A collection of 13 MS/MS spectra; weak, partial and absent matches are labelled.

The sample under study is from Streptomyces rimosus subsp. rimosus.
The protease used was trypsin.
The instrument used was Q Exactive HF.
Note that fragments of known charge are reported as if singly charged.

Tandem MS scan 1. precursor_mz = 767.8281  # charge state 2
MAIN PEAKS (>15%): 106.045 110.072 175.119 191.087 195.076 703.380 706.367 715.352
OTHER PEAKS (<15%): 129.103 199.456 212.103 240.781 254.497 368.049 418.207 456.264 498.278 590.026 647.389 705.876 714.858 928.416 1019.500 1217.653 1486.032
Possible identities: no peptide assigned

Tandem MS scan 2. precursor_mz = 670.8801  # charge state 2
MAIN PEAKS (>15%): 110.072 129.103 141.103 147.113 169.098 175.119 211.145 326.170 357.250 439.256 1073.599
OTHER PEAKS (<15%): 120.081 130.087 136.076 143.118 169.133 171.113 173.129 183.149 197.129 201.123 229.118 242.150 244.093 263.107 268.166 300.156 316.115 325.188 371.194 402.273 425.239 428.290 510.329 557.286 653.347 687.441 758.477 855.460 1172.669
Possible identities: no reliable match

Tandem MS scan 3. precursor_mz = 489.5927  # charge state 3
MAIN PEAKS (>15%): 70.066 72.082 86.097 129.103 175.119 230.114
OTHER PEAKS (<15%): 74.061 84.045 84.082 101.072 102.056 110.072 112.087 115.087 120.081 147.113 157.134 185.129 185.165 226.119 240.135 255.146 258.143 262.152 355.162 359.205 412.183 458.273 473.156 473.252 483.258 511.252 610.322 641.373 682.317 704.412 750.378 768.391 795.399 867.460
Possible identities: unidentified

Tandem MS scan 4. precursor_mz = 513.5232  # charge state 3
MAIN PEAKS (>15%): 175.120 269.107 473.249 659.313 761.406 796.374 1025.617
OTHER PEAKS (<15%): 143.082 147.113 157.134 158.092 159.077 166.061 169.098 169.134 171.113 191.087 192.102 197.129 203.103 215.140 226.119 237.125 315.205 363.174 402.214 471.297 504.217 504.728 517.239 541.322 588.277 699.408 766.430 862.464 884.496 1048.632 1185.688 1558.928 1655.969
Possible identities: unassigned

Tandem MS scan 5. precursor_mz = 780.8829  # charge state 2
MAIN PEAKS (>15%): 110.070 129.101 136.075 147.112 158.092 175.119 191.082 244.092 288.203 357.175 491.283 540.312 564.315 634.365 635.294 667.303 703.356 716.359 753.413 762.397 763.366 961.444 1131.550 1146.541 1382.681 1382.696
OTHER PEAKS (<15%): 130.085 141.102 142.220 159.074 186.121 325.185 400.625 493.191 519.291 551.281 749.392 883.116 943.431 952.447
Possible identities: unidentified

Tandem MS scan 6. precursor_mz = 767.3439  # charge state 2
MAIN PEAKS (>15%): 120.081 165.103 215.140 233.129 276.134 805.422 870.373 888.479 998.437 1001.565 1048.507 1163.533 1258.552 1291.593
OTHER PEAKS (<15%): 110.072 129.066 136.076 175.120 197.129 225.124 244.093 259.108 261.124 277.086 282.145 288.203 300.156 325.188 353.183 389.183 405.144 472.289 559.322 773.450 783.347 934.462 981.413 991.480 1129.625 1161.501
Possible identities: unidentified

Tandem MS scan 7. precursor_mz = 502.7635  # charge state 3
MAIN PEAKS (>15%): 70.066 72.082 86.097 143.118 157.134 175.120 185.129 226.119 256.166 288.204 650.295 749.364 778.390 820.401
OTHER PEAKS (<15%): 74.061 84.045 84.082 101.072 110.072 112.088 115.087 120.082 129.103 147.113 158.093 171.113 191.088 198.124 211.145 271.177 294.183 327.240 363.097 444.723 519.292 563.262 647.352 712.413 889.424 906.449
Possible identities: unidentified

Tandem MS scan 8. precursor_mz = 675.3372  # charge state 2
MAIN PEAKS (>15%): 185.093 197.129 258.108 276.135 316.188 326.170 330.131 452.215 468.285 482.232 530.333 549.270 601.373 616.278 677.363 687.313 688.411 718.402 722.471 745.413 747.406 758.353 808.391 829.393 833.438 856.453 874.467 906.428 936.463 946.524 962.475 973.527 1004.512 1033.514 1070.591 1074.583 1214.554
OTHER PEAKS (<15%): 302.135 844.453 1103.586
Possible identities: unassigned

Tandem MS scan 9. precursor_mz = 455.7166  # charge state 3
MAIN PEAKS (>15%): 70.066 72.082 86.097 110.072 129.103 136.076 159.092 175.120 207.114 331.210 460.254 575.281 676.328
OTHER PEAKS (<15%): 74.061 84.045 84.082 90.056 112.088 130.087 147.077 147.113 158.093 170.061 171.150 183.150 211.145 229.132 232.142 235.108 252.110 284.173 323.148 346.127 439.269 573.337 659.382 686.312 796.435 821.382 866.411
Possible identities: not identified

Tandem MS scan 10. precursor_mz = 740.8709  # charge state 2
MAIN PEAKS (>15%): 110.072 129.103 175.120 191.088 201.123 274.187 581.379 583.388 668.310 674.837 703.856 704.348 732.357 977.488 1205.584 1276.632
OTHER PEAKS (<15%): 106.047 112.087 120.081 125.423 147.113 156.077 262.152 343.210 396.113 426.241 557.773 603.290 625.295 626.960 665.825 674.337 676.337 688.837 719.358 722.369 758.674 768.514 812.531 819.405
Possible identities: no reliable match

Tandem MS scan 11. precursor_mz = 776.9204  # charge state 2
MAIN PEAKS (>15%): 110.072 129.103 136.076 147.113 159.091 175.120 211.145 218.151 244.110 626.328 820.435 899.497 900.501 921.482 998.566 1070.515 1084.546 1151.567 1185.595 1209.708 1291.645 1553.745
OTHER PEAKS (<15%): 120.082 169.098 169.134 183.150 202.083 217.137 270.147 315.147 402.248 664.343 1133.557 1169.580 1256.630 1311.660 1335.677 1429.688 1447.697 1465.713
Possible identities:
* KLAAALGTDSSSLYR [60%]
Fragment annotation: 1084.546 -> b12-H2O | 175.120 -> y1 | 136.076 -> imm Y | 1151.567 -> y11-H2O | 1169.580 -> y11 | 1311.660 -> y13

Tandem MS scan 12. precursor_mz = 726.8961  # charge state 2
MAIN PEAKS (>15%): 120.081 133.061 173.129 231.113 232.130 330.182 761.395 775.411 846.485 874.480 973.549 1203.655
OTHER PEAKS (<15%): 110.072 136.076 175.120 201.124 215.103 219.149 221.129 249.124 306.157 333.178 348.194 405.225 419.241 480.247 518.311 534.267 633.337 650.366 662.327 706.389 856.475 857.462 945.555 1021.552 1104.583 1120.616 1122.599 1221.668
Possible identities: no peptide assigned

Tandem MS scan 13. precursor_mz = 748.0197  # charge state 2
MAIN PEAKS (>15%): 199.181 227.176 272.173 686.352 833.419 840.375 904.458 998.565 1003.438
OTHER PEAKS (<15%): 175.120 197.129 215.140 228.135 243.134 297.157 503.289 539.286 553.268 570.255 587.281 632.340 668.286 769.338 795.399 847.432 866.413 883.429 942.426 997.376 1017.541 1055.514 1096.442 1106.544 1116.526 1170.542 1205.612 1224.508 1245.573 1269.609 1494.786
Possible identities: none found